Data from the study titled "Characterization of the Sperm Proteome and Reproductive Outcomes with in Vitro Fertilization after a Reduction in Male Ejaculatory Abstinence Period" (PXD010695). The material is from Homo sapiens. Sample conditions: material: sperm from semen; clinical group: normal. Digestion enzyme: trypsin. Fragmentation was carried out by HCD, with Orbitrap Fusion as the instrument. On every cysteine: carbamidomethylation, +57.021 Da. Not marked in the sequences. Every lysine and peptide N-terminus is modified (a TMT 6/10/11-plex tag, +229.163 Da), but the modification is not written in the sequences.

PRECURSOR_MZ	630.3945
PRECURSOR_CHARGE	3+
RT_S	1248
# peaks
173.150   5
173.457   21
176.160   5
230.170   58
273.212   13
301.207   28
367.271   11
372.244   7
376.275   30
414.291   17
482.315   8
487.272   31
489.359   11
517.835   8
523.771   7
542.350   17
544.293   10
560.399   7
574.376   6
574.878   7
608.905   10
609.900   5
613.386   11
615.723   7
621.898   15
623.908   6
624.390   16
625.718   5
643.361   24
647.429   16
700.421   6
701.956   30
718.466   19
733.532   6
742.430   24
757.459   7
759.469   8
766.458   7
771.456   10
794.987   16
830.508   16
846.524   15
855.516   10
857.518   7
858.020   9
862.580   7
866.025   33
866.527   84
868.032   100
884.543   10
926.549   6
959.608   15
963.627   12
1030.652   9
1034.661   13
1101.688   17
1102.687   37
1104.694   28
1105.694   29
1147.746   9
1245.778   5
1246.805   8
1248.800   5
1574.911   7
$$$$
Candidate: LNADVLKTAEK (fairly high)
Chemical formula: C76[13C]12H152N17[15N]3O24
Calculated monoisotopic mass: 1888.1602 Da
Cleavages seen: 4 of 10
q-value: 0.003
Protein: GTPase-activating protein and VPS9 domain-containing protein 1 (GAPVD1, Q14C86)
Taxon: Homo sapiens
Neutral mass: 1888.162 Da
What each peak is:
ion	m/z
cleaved tag	230.17
y1	376.28
y5(2+)	517.84
y6(2+)	574.38
y6(2+) 13C	574.88
y7(2+)	623.91
p-H2O(3+)	624.39
b4	643.36
b5	742.43
b10(2+)	757.46
b6	855.52
y5	1034.66
y6	1147.75
y7	1246.81
Probably mixed in: ALQASALK [z=2] - b2 414.29, y2 489.36, b3 542.35, y3 560.40, b4 613.39, y4 647.43, b5 700.42, y5 718.47, b6 771.46, y6 846.52, b7 884.54, y7 959.61